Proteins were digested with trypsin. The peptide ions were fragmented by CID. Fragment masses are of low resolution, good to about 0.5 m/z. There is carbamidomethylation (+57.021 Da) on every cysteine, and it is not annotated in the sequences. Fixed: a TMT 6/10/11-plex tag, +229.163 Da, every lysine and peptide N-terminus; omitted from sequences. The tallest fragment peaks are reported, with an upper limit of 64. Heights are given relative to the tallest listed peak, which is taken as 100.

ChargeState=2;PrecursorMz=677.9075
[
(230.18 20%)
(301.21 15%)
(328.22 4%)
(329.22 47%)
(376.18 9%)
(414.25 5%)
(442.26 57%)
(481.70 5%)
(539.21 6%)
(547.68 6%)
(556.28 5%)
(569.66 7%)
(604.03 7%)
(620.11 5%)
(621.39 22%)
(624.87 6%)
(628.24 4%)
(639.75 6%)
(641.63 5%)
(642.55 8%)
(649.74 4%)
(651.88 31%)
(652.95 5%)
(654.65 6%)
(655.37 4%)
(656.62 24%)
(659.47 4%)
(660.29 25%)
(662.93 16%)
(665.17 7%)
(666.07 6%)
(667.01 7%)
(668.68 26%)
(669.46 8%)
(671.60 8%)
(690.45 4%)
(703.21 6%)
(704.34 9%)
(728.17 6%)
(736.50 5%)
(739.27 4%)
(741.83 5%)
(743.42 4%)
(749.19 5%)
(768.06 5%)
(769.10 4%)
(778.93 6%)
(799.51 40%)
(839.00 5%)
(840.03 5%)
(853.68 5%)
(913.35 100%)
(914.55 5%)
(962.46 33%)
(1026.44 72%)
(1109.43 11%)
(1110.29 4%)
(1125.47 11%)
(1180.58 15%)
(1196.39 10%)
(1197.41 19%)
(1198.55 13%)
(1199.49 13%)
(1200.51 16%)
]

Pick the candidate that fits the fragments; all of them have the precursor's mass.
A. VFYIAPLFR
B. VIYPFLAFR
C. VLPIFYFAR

Option: C; peptide: VLPIFYFAR.

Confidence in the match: 99%
Explained peaks: 913.35 y7, 1026.44 y8, 442.26 b2, 329.22 b1, 799.51 b5, 962.46 b6, 668.68 prec-H2O 2+, 301.21 a1, 1180.58 b8, 1109.43 b7, 376.18 y3-NH3, 703.21 y5, 414.25 a2, 914.55 y7 iso1, 556.28 y4, 1110.29 b7 iso1